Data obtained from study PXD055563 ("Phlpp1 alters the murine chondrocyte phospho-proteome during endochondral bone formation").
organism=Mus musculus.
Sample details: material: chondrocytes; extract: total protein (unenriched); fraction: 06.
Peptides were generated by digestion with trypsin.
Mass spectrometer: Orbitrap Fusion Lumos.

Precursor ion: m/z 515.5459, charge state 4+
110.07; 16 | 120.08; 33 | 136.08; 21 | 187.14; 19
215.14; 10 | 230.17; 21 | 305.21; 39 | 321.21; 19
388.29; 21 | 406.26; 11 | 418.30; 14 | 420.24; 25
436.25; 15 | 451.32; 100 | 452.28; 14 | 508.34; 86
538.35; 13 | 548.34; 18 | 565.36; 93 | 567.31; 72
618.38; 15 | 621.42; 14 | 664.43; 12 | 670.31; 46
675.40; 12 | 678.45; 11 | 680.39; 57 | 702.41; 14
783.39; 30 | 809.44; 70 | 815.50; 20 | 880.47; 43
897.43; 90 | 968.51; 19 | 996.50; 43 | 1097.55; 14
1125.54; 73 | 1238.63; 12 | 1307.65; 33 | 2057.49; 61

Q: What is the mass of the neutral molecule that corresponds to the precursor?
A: The m/z less the proton mass (1.00728), all multiplied by 4, is 2058.154 Da.

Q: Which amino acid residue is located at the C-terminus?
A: It is lysine (K).

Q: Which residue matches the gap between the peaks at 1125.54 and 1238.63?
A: The two peaks differ by 113.09; this matches leucine or isoleucine (L/I), residue mass 113.08.

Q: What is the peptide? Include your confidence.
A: RDFNHINVELSLLGK[+304.2071] - 99%

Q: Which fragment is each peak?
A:
y1+: 451.32
y2+: 508.34
y3+: 621.42
b5+: 670.31
b6+: 783.39
b7+: 897.43
b8+: 996.50
b9+: 1125.54
b10+: 1238.63
b11-H2O+: 1307.65
a8+: 968.51
a9+: 1097.55
imm H: 110.07
imm F: 120.08
intact tag: 305.21

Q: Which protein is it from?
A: Large ribosomal subunit protein uL6 (Rpl9, P51410), residues 36 to 50; number of other genes with the same peptide: 1.

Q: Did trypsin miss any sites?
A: After R1; 1 in total.

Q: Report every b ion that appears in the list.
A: b5, b6, b7, b8, b9 and b10.

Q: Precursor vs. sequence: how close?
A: Calc. m/z 515.5459, error -0.1 ppm.